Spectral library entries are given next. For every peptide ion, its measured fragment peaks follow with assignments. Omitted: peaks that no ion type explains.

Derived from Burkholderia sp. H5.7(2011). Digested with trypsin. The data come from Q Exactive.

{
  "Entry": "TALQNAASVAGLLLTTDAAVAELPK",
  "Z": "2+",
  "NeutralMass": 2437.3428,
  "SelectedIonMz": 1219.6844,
  "masses": [173.093, 242.150, 244.165, 314.147, 357.252, 557.330, 582.292, 599.315, 653.334, 670.347, 798.473, 839.439, 856.462, 927.500, 1115.589, 1228.674, 1229.679, 1341.753, 1511.855, 1582.911, 1768.987],
  "heights": [20, 46, 96, 21, 30, 84, 70, 69, 58, 24, 30, 20, 24, 20, 84, 80, 100, 72, 70, 86, 26],
  "ion": ["b(2)", "internal LQ", "y(2)", "internal QNA", "y(3)", "y(5)", "b(6)-NH3", "b(6)", "b(7)-NH3", "b(7)", "y(8)", "b(9)-NH3", "b(9)", "b(10)", "y(11)", "y(12)", "y(12) 13C", "y(13)", "y(15)", "y(16)", "y(18)"]
}
How sure: 0.99

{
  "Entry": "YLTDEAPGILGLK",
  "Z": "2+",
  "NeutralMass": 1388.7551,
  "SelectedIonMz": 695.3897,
  "masses": [129.102, 130.086, 136.075, 147.113, 155.081, 187.143, 189.087, 215.139, 217.081, 249.159, 268.165, 277.154, 316.113, 317.217, 346.124, 381.251, 417.160, 430.301, 438.269, 551.353, 600.405, 686.372, 686.872, 697.459, 768.498, 879.524, 897.536, 1012.566, 1113.617],
  "heights": [19, 3, 91, 7, 3, 9, 3, 7, 13, 100, 6, 32, 7, 12, 11, 3, 7, 18, 4, 3, 3, 2, 3, 74, 27, 4, 16, 20, 53],
  "ion": ["y(1)-H2O", "y(1)-NH3", "imm(Y)", "y(1)", "internal PG", "internal LT-CO", "internal TD-CO", "internal LT", "internal TD", "a(2)", "internal PGI", "b(2)", "internal DEA", "y(3)", "internal TDE", "internal PGIL", "internal TDEA", "y(4)", "internal PGILG", "internal PGILGL", "y(6)", "parent-H2O++", "parent-NH3++", "y(7)", "y(8)", "y(9)-H2O", "y(9)", "y(10)", "y(11)"]
}
How sure: 0.99

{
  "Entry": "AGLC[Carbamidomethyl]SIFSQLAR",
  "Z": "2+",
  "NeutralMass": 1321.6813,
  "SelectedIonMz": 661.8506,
  "masses": [120.081, 129.066, 133.043, 143.118, 171.113, 175.119, 220.076, 230.059, 242.150, 246.156, 248.070, 274.123, 331.143, 343.144, 359.240, 361.154, 363.166, 374.186, 402.181, 487.301, 489.215, 541.279, 574.331, 704.377, 721.400, 834.485, 903.508, 904.495, 921.517, 1081.548],
  "heights": [14, 4, 33, 5, 7, 15, 4, 4, 18, 11, 8, 5, 4, 11, 9, 6, 5, 5, 6, 8, 4, 4, 42, 4, 100, 39, 4, 3, 77, 40],
  "ion": ["imm(F)", "b(2)", "imm(C(cam))", "internal GL-CO", "internal GL", "y(1)", "internal C[Carbamidomethyl]S-CO", "internal C[Carbamidomethyl]S-H2O", "b(3)", "y(2)", "internal C[Carbamidomethyl]S", "internal LC[Carbamidomethyl]", "internal GLC[Carbamidomethyl]", "internal LC[Carbamidomethyl]S-H2O", "y(3)", "internal LC[Carbamidomethyl]S", "internal FSQ", "a(4)", "b(4)", "y(4)", "b(5)", "y(9)++", "y(5)", "y(6)-NH3", "y(6)", "y(7)", "y(8)-H2O", "y(8)-NH3", "y(8)", "y(9)"]
}
How sure: 0.99

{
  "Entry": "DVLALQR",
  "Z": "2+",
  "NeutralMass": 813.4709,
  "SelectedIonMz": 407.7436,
  "masses": [72.081, 84.045, 86.097, 157.133, 175.119, 185.129, 187.108, 215.102, 242.150, 286.150, 328.188, 399.230, 416.262, 487.298, 600.382],
  "heights": [37, 4, 100, 14, 20, 8, 79, 29, 5, 4, 4, 4, 19, 40, 55],
  "ion": ["imm(V)", "imm(Q-NH3)", "imm(L/I)", "internal LA-CO", "y(1)", "internal LA", "a(2)", "b(2)", "internal LQ", "y(2)-NH3", "b(3)", "b(4)", "y(3)", "y(4)", "y(5)"]
}
How sure: 0.90